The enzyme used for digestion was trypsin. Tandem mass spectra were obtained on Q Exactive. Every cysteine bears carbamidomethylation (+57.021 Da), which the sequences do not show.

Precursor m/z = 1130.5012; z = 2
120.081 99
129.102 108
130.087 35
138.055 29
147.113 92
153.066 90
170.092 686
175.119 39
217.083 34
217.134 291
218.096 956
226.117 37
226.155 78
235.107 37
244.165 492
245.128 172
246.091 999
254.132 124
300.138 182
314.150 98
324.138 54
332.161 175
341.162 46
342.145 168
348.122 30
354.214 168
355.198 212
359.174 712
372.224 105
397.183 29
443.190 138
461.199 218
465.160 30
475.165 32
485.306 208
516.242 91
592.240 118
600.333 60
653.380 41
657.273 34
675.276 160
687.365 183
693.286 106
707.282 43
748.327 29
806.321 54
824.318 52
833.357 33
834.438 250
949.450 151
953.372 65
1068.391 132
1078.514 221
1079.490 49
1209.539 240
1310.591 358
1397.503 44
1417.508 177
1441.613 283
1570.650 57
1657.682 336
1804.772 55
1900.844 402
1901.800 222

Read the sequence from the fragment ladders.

In neutral form, the 2+ precursor at m/z 1130.5012 has a mass of 2258.988 Da.

The y ladder begins at 19.018 (water plus a proton) and is read from the C-terminus:
y1 147.113: +128.095 = K
y2 244.165: +97.052 = P
y3 372.224: +128.059 = Q
y4 485.306: +113.082 = L/I
y5 600.333: +115.027 = D
y6 687.365: +87.032 = S
y7 834.438: +147.073 = F
y8 949.450: +115.012 = D
y10 1209.539: +260.089 = possibly E + M (order not shown)
y11 1310.591: +101.052 = T
y12 1441.613: +131.022 = M
y13 1570.650: +129.037 = E
y14 1657.682: +87.032 = S
y16 1901.800: +244.118 = possibly F + P, or L/I + M (order not shown)
Beyond the last y ion, up to the whole peptide (MH+): 358.20 = a gap, not read here

b-ion ladder, read starting at the N-terminus, from a single proton (1.007):
b2 246.091: +245.084 = possibly M + N (order not shown)
b3 359.174: +113.083 = L/I

What the steps support is <245.084>L<244.118>SEMT<260.089>DFSDLQPK; they leave the rest open. L is written for L/I.

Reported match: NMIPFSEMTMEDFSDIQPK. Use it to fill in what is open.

NM weighs 245.083, for the gap of 245.084.
PF weighs 244.121, for the gap of 244.118.
ME weighs 260.083, for the gap of 260.089.
Peptide mass: 2258.990 Da (calculated).

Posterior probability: 0.99
Peak identities:
* 120.081 = F immonium
* 129.102 = y1-H2O
* 130.087 = y1-NH3
* 147.113 = y1
* 217.083 = internal SE
* 217.134 = internal PF-CO
* 218.096 = a2
* 226.117 = internal QP
* 226.155 = y2-H2O
* 235.107 = internal FS
* 244.165 = y2
* 245.128 = internal PF
* 246.091 = b2
* 314.150 = internal PFS-H2O
* 332.161 = internal PFS
* 341.162 = b3-H2O
* 342.145 = b3-NH3
* 348.122 = internal SEM
* 354.214 = y3-H2O
* 355.198 = y3-NH3
* 359.174 = b3
* 372.224 = y3
* 461.199 = internal PFSE
* 465.160 = internal DFSD
* 485.306 = y4
* 592.240 = internal PFSEM
* 600.333 = y5
* 687.365 = y6
* 693.286 = internal PFSEMT
* 834.438 = y7
* 949.450 = y8
* 1078.514 = y9
* 1209.539 = y10
* 1310.591 = y11
* 1441.613 = y12
* 1570.650 = y13
* 1657.682 = y14
* 1804.772 = y15
* 1901.800 = y16